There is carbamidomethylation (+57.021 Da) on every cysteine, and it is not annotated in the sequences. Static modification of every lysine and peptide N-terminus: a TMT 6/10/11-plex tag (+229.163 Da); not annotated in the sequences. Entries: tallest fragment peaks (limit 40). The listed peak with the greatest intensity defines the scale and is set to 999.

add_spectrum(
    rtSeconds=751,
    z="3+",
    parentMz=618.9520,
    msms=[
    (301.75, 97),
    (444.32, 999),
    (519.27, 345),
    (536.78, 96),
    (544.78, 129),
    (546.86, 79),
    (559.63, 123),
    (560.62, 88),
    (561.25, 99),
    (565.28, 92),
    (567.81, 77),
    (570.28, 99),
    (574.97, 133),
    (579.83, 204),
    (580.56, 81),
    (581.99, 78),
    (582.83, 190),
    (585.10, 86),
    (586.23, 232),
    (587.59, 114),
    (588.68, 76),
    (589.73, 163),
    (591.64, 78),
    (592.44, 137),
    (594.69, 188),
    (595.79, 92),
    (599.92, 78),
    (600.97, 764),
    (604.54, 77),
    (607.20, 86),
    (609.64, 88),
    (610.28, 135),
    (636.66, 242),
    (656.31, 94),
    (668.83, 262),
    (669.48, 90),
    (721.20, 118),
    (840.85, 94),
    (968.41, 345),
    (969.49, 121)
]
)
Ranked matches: {"RSEAVDSCSDSQER": 0.90}
Theoretical neutral mass: 1853.8377 Da
Matched intensity: 39%
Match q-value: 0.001
Marked peaks: b3 2+ at 301.75, b6 2+ at 444.32, y4 at 519.27, b8 2+ at 567.81, y10 2+ at 591.64, b4-NH3 at 656.31, b10 2+ at 668.83, y6 at 721.20, b13 2+ at 840.85, y8 at 968.41, y8 iso1 at 969.49

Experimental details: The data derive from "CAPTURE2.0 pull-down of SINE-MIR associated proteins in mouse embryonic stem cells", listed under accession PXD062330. Sample species: Mus musculus. The sample: strain: embryonic stem cells; material: cells; extract: CAPTURE2.0 biotin pull-down (biotinylated dCas9 with MIR-targeting sgRNAs). Digestion: trypsin. Instrument: Orbitrap Eclipse, CID. Low-resolution MS/MS; allow 0.5 m/z on fragment masses.